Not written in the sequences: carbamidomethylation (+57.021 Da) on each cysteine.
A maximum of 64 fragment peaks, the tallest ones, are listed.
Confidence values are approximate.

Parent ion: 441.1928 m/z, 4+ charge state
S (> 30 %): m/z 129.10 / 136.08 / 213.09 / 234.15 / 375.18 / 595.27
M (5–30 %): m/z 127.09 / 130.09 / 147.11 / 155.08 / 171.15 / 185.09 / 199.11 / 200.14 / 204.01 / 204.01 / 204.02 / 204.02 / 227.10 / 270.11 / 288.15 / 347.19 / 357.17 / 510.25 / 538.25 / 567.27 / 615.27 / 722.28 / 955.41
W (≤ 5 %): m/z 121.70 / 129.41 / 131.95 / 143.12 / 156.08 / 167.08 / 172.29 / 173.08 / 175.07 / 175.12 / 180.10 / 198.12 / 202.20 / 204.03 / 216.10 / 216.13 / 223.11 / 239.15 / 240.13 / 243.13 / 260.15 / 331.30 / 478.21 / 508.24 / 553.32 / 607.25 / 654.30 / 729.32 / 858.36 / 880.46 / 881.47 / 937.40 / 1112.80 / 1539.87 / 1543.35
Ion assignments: 127.09 is int. GP-CO | 129.10 is y1-H2O | 130.09 is y1-NH3 | 136.08 is Imm-Y | 147.11 is y1 | 155.08 is int. GP | 185.09 is int. PD-CO | 199.11 is int. PE-CO | 213.09 is int. PD | 216.13 is y2-H2O | 227.10 is int. PE | 234.15 is y2 | 260.15 is a2 | 270.11 is int. GPD | 288.15 is b2 | 347.19 is a3 | 357.17 is b3-H2O | 375.18 is b3 | 478.21 is y4 | 510.25 is a4 | 538.25 is b4 | 567.27 is a5 | 595.27 is b5 | 607.25 is int. PENHE | 615.27 is y5 | 722.28 is int. PENHED | 729.32 is y6 | 858.36 is y7 | 937.40 is y8-H2O | 955.41 is y8
Candidate: RMSYGPDPENHEDSK [near certain, 99%]
Chemical formula: C72H108N22O28S
Calculated mass: 1760.7424 Da
Error: -0.2 ppm
Share of listed intensity explained: 78%
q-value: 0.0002
Measured neutral mass: 1760.742 Da
Stretches of unproven order: R1-M2, P6-D7, E12-D13

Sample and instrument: Proteins were digested with trypsin. MS instrument: Q Exactive.